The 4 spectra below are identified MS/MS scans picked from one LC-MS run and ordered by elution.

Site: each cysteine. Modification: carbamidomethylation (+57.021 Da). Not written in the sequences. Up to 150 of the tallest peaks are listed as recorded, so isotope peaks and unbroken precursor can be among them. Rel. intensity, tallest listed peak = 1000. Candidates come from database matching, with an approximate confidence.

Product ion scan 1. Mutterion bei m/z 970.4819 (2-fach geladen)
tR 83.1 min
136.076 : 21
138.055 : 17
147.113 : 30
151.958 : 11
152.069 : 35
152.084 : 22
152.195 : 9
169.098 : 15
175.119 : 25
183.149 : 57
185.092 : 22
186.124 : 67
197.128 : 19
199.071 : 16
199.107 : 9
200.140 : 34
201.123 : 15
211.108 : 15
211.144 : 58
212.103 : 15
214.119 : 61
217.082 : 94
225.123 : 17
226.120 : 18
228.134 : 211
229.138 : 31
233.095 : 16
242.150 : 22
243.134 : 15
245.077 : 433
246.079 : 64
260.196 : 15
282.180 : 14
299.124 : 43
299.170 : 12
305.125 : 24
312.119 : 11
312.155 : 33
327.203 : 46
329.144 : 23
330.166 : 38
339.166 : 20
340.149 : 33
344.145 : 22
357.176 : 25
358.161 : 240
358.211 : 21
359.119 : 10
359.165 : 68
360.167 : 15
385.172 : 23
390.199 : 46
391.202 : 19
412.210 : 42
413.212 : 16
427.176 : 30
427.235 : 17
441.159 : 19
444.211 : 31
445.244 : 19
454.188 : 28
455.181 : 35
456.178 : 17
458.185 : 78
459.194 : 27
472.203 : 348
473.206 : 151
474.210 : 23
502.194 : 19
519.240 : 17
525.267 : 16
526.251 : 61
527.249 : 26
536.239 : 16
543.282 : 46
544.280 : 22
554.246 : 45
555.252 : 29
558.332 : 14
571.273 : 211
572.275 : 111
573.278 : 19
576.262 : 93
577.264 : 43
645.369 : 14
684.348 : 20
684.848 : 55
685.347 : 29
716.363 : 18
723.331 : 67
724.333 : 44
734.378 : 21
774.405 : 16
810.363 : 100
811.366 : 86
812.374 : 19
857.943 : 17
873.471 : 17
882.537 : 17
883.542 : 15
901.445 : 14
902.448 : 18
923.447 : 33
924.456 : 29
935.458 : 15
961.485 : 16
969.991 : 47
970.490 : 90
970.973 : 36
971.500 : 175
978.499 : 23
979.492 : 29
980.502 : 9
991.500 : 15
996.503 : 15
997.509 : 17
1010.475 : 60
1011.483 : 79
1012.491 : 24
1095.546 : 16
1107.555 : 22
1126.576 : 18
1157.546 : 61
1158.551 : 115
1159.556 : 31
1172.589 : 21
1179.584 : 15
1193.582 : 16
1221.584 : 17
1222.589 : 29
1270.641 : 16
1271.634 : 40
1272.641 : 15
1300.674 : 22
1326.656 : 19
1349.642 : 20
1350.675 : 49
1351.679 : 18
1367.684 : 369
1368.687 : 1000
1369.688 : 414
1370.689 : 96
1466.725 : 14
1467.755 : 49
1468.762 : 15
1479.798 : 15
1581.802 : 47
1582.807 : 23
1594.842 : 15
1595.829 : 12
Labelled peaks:
ion	m/z
y1 +K	147.113
y4 +GAD	390.199
y5 +E	519.240
y6 +G	576.262
y7 +F	723.331
y8 +S	810.363
y9 +L	923.447
y10 +S	1010.475
y11 +F	1157.546
y12 +I	1270.641
y13 +P	1367.684
y13 2+	684.348
b2 +DE	245.077
b3 +I	358.161
b4 +N	472.203
b5 +V	571.273
b3-H2O	340.149
b4-NH3	455.181
b5-NH3	554.246
a2	217.082
a3	330.166
a4	444.211
PI-CO internal	183.149
NV-CO internal	186.124
VP internal	197.128
IN-CO internal	200.140
SL internal	201.123
PI internal	211.144
NV internal	214.119
EI-H2O internal	225.123
IN internal	228.134
EI internal	243.134
INV internal	327.203
EIN-H2O internal	339.166
EIN internal	357.176
PIF internal	358.211
PIFS internal	445.244
PIFSL internal	558.332
IN internal isotope	229.138
b2 isotope	246.079
b3 isotope	359.165
b3 2nd isotope	360.167
y4 isotope	391.202
b4 isotope	473.206
b4 2nd isotope	474.210
b5-NH3 isotope	555.252
b5 isotope	572.275
b5 2nd isotope	573.278
y6 isotope	577.264
y13 2+ isotope	684.848
y13 2+ 2nd isotope	685.347
y7 isotope	724.333
y8 isotope	811.366
y8 2nd isotope	812.374
y9 isotope	924.456
y10 isotope	1011.483
y10 2nd isotope	1012.491
y11 isotope	1158.551
y11 2nd isotope	1159.556
y12 isotope	1271.634
y12 2nd isotope	1272.641
y13 isotope	1368.687
y13 2nd isotope	1369.688
y13 3rd isotope	1370.689
Candidates: {"DEINVPIFSLSFGEGADK with an M+2 precursor": "near certain, 99%"}
Formula: C87H132N20O30; Protein: Inter-alpha-trypsin inhibitor heavy chain H4-like (PSYICH_LOCUS13579, A0A9P0D302); Organism: Psylliodes chrysocephalus; Neutral mass: 1938.949 Da (M+2 peak); Stretches of unproven order: D1-E2, G15-D17

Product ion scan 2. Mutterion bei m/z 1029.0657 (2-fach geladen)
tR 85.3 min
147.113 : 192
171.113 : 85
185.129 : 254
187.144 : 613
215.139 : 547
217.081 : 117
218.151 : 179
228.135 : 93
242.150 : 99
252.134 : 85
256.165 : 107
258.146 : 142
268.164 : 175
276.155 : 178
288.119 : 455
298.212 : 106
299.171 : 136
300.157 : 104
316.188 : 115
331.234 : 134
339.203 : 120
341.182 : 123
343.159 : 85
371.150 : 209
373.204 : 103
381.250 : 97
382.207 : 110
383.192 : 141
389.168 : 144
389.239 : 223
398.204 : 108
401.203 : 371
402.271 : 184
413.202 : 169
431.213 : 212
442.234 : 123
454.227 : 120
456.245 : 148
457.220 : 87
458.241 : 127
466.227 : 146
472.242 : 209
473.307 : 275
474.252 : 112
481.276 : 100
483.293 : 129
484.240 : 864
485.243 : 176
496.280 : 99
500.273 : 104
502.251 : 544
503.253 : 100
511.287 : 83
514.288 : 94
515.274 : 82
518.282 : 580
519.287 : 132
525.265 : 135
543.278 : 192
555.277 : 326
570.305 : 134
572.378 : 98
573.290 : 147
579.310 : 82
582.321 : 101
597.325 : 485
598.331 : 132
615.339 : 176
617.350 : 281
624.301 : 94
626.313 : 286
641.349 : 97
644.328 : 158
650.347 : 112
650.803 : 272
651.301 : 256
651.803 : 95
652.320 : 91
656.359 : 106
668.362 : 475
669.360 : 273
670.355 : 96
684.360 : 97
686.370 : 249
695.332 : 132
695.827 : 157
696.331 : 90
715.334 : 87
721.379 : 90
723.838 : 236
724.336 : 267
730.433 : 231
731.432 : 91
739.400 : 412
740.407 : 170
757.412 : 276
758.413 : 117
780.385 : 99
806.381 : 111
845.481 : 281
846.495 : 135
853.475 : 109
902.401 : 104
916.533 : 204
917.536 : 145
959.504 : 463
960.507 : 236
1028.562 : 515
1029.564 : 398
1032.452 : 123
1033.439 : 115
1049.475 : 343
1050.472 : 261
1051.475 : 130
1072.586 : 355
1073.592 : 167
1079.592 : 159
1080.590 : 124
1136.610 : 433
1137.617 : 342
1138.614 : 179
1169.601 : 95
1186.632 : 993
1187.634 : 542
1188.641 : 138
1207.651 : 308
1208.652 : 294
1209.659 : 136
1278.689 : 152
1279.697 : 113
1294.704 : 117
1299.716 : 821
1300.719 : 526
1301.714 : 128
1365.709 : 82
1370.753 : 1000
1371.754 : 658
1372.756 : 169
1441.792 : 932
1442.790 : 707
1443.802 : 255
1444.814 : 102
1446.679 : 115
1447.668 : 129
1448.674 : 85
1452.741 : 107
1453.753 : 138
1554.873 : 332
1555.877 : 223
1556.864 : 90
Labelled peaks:
ion	m/z
y1 +K	147.113
y2 +E	276.155
y3 +L	389.239
y4 +E	518.282
y5 +V	617.350
y6 +L	730.433
y8 +ND	959.504
y9 +I	1072.586
y10 +N	1186.632
y11 +L	1299.716
y12 +A	1370.753
y13 +A	1441.792
y14 +L	1554.873
b2 +TI	215.139
b3 +T	316.188
b4 +D	431.213
b5 +A	502.251
b6 +L	615.339
b7 +A	686.370
b8 +A	757.412
y2-H2O	258.146
y4-H2O	500.273
y10-NH3	1169.601
b4-H2O	413.202
b5-H2O	484.240
b6-H2O	597.325
b7-H2O	668.362
b8-H2O	739.400
a2	187.144
precursor 2+	1028.562
AL internal	185.129
TD internal	217.081
LN internal	228.135
ALA internal	256.165
TDA internal	288.119
ALN internal	299.171
DAL internal	300.157
IND internal	343.159
ITDA internal	401.203
INDL internal	456.245
b5-H2O isotope	485.243
b5 isotope	503.253
y4 isotope	519.287
b6-H2O isotope	598.331
b7-H2O isotope	669.360
y6 isotope	731.432
b8-H2O isotope	740.407
b8 isotope	758.413
y8 isotope	960.507
y9 isotope	1073.592
y10 isotope	1187.634
y10 2nd isotope	1188.641
y11 isotope	1300.719
y11 2nd isotope	1301.714
y12 isotope	1371.754
y12 2nd isotope	1372.756
y13 isotope	1442.790
y13 2nd isotope	1443.802
y13 3rd isotope	1444.814
y14 isotope	1555.877
Candidates: {"TITDALAALNINDLVELEK with an M+1 precursor": "near certain, 99%"}
Formula: C90H154N22O32; Protein: Glycine--tRNA ligase (PSYICH_LOCUS5758, A0A9P0CVW5); Organism: Psylliodes chrysocephalus; Neutral mass: 2056.117 Da (M+1 peak); Stretches of unproven order: T1-I2, N12-D13

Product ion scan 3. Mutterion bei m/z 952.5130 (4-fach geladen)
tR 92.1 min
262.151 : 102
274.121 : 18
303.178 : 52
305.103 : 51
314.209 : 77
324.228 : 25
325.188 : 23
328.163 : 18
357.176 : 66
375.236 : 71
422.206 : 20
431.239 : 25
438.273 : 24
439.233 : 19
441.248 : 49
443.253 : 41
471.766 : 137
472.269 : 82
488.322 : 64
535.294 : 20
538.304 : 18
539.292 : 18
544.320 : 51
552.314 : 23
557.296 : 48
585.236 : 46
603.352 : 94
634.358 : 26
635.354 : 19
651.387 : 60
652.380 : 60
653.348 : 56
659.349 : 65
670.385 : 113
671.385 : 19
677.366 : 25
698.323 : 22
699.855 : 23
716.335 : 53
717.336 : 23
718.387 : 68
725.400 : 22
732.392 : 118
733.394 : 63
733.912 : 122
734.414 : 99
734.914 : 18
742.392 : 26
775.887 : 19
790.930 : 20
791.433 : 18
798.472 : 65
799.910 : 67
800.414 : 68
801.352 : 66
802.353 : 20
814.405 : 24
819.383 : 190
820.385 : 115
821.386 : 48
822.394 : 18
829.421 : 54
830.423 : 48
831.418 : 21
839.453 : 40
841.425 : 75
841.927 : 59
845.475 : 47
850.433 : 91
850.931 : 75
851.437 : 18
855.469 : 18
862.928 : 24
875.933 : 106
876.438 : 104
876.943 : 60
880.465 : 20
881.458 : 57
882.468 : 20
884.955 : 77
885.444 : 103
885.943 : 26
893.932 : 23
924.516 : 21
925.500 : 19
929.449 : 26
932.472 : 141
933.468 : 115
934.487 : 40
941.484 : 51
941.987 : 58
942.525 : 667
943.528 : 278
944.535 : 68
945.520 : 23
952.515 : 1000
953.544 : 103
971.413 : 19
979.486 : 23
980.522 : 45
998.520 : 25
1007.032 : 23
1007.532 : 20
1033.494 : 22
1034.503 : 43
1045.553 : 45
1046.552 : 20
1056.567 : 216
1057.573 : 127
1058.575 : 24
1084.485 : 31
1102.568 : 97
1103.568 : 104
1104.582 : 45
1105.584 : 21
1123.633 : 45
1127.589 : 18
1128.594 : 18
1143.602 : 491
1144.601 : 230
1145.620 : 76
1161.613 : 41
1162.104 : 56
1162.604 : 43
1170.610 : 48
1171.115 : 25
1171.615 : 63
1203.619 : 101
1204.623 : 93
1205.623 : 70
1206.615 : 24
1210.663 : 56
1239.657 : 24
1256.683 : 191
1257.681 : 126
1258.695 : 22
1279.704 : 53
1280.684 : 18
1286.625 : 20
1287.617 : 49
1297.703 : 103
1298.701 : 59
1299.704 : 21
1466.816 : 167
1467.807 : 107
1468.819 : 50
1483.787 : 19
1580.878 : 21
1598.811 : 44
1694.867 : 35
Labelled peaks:
ion	m/z
y2 +SR	262.151
y3 +I	375.236
y4 +I	488.322
y5 +D	603.352
y6 +E	732.392
y7 +L	845.475
y8 +P	942.525
y8 2+	471.766
y9 +N	1056.567
y10 +S	1143.602
y11 +L	1256.683
y13 +PL	1466.816
y13 2+	733.912
y14 +N	1580.878
y14 2+	790.930
b3 +SIL	314.209
b4 +E	443.253
b5 +N	557.296
b6 +L	670.385
b7 +K	798.472
b10 +PLD	1123.633
b11 +S	1210.663
b12 +S	1297.703
b13 +W	1483.787
b13 2+	742.392
b14 +D	1598.811
b14 2+	799.910
b15 2+ +T	850.433
b16 2+ +S	893.932
b18 2+ +IL	1007.032
b21 2+ +VNN	1170.610
y8-H2O	924.516
y8-NH3	925.500
y11-NH3	1239.657
y13-NH3 2+	725.400
y15-NH3 2+	839.453
y17-NH3 2+	945.520
b5-H2O	539.292
b6-H2O	652.380
b6-NH3	653.348
b12-H2O	1279.704
b12-NH3	1280.684
b15-H2O 2+	841.425
b16-H2O 2+	884.955
b16-NH3 2+	885.444
b17-H2O 2+	941.484
b18-NH3 2+	998.520
b21-H2O 2+	1161.613
SW internal	274.121
PLL internal	324.228
NPL internal	325.188
VNN internal	328.163
LEN internal	357.176
NPLL internal	438.273
NNPL internal	439.233
LVNN internal	441.248
y8 2+ isotope	472.269
b6 isotope	671.385
y6 isotope	733.394
y13 2+ isotope	734.414
y13 2+ 2nd isotope	734.914
y14 2+ isotope	791.433
b14 2+ isotope	800.414
b15-H2O 2+ isotope	841.927
b15 2+ isotope	850.931
b15 2+ 2nd isotope	851.437
b16-NH3 2+ isotope	885.943
b17-H2O 2+ isotope	941.987
y8 isotope	943.528
y8 2nd isotope	944.535
b18 2+ isotope	1007.532
y9 isotope	1057.573
y9 2nd isotope	1058.575
y10 isotope	1144.601
b21-H2O 2+ isotope	1162.104
b21-H2O 2+ 2nd isotope	1162.604
b21 2+ isotope	1171.115
b21 2+ 2nd isotope	1171.615
y11 isotope	1257.681
y11 2nd isotope	1258.695
b12 isotope	1298.701
b12 2nd isotope	1299.704
y13 isotope	1467.807
y13 2nd isotope	1468.819
Candidates: {"SILENLKPLDSSWDTSILVNNPLLSNPLEDIISR with an M+1 precursor": "near certain, 99%"}
Formula: C169H277N43O56; Protein: Phosphoglucomutase-2 (PSYICH_LOCUS2845, A0A9P0CMF2); Organism: Psylliodes chrysocephalus; Neutral mass: 3806.023 Da (M+1 peak); Stretches of unproven order: S1-L3, P8-D10, V19-N20, P22-L23, S33-R34

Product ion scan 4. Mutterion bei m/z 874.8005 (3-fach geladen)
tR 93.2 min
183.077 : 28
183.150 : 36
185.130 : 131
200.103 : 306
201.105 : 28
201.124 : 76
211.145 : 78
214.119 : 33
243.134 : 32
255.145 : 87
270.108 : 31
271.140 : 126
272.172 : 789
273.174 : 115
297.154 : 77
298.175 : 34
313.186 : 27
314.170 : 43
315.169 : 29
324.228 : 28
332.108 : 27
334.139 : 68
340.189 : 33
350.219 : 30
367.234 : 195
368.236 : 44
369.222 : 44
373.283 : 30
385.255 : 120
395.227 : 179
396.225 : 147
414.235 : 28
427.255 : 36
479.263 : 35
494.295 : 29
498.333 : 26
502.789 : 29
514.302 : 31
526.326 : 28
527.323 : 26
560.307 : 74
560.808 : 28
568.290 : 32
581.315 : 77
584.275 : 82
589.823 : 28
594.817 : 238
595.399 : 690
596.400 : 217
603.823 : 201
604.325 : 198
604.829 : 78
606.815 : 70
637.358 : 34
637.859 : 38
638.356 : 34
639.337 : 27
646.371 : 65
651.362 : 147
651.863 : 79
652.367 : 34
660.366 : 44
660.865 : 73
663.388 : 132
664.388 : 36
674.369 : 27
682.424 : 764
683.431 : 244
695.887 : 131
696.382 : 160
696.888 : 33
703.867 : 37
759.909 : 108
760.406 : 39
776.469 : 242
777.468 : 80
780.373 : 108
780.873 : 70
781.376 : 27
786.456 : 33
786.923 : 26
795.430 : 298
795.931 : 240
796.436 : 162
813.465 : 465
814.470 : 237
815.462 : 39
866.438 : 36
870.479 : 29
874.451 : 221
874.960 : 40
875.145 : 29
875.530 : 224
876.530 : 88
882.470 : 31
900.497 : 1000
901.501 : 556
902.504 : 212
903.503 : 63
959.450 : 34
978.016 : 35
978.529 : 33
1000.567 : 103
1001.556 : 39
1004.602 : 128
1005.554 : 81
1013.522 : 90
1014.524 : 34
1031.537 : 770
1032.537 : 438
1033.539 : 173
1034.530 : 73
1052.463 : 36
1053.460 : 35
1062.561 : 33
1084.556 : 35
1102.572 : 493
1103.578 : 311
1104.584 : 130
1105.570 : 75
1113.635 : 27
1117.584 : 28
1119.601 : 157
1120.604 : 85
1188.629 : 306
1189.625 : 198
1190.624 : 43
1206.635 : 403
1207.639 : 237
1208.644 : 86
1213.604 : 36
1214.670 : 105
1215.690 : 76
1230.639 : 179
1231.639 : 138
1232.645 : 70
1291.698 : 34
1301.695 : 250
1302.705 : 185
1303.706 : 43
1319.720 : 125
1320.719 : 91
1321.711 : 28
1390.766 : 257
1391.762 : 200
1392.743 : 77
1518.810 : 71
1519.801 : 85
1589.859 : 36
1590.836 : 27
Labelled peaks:
ion	m/z
y2 +PR	272.172
y3 +L	385.255
y4 +L	498.333
y5 +P	595.399
y6 +S	682.424
y7 +M	813.465
y8 +S	900.497
y9 +M	1031.537
y10 +A	1102.572
y11 +Q	1230.639
b2 +AL	185.130
b3 +E	314.170
b4 +L	427.255
b5 +V	526.326
b6 +H	663.388
b7 +I	776.469
b9 2+ +VE	502.789
b10 +D	1119.601
b10 2+	560.307
b11 +S	1206.635
b11 2+	603.823
b12 +L	1319.720
b12 2+	660.366
b13 +A	1390.766
b13 2+	695.887
b14 +Q	1518.810
b14 2+	759.909
b15 +A	1589.859
b15 2+	795.430
b19 2+	1013.522
y2-NH3	255.145
y8-H2O	882.470
y10-H2O	1084.556
y11-NH3	1213.604
y11-H2O 2+	606.815
b11-H2O	1188.629
b11-H2O 2+	594.817
b12-H2O 2+	651.362
b15-NH3 2+	786.923
PL-CO internal	183.150
AQ internal	200.103
SL internal	201.124
PL internal	211.145
LE internal	243.134
AQA internal	271.140
SPL internal	298.175
LAQ internal	313.186
PLL internal	324.228
EDS internal	332.108
LVH internal	350.219
ELVH internal	479.263
AQ internal isotope	201.105
y2 isotope	273.174
b10 2+ isotope	560.808
y5 isotope	596.400
b11 2+ isotope	604.325
b11 2+ 2nd isotope	604.829
b12-H2O 2+ isotope	651.863
b12-H2O 2+ 2nd isotope	652.367
b12 2+ isotope	660.865
b6 isotope	664.388
y6 isotope	683.431
b14 2+ isotope	760.406
b7 isotope	777.468
b15 2+ isotope	795.931
b15 2+ 2nd isotope	796.436
y7 isotope	814.470
y8 isotope	901.501
y8 2nd isotope	902.504
y8 3rd isotope	903.503
y9 isotope	1032.537
y9 2nd isotope	1033.539
y10 isotope	1103.578
y10 2nd isotope	1104.584
b10 isotope	1120.604
b11-H2O isotope	1189.625
b11-H2O 2nd isotope	1190.624
b11 isotope	1207.639
b11 2nd isotope	1208.644
y11 isotope	1231.639
y11 2nd isotope	1232.645
b12 isotope	1320.719
b12 2nd isotope	1321.711
b13 isotope	1391.762
Candidates: {"ALELVHIVEDSLAQAMSMSPLLPR with an M+2 precursor": "near certain, 99%"}
Formula: C115H194N30O35S2; Protein: Insulin-degrading enzyme (PSYICH_LOCUS4806, A0A9P0CLR2); Organism: Psylliodes chrysocephalus; Neutral mass: 2621.380 Da (M+2 peak); Stretches of unproven order: A1-L2, V8-E9, P23-R24

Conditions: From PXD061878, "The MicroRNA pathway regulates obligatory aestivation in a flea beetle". The sample analysed here came from Psylliodes chrysocephalus. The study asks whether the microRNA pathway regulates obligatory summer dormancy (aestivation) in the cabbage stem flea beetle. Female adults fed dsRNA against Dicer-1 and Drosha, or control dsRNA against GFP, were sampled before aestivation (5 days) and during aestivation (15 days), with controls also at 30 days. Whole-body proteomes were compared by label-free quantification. Experimental condition: material: whole body, adult females (pool of 4). Proteolysis was carried out with trypsin. Run on Q Exactive, fragmented with HCD.